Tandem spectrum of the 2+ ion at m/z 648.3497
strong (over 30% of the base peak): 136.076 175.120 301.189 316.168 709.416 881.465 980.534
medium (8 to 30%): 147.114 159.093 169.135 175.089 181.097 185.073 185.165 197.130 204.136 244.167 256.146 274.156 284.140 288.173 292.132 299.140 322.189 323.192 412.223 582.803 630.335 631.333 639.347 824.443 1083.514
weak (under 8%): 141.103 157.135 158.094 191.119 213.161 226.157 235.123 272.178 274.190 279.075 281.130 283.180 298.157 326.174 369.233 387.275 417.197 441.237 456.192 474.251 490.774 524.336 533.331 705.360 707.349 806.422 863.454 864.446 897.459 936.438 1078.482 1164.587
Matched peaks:
* 158.09 = y1-NH3
* 159.09 = Imm-W
* 175.12 = y1
* 274.19 = y2
* 288.17 = a2
* 298.16 = b2-H2O
* 316.17 = b2
* 387.28 = y3
* 441.24 = y8++
* 490.77 = y9++
* 524.34 = y4
* 582.80 = y10-H2O++
* 639.35 = precursor-H2O++
* 824.44 = y7
* 863.45 = y8-H2O
* 864.45 = y8-NH3
* 881.47 = y8
* 980.53 = y9
Assignment: LW[+15.9949]VGNGEHIVR, 0.75; another sequence or form, 0.25
Neutral mass: 1294.685 Da

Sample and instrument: Sampled organism(s): Bombyx mori. The sample: material: whole animal; time: egg, freshly laid (white); stage: egg. Cleaved with trypsin. These are HCD spectra acquired on Orbitrap Exploris 480.